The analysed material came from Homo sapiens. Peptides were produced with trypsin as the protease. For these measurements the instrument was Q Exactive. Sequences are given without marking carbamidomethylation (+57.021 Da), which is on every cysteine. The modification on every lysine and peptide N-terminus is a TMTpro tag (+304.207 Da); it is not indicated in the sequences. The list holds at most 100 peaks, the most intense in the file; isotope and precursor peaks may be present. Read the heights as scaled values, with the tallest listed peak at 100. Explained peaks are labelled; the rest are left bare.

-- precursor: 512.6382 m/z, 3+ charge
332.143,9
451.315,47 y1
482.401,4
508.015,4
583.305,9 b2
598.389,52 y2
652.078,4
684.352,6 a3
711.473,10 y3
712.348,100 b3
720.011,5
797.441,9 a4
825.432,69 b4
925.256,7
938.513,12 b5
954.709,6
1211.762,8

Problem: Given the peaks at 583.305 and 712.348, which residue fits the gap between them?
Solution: Between the peaks lies a gap of 129.043, matching glutamate (E), for which the residue mass is 129.043.

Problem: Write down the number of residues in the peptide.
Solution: 7 amino acid residues.

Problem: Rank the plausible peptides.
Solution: DYEILFK [almost certain, 99%]

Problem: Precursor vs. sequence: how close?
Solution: Taking 512.6370 as the calculated m/z, the error equals +2.3 ppm.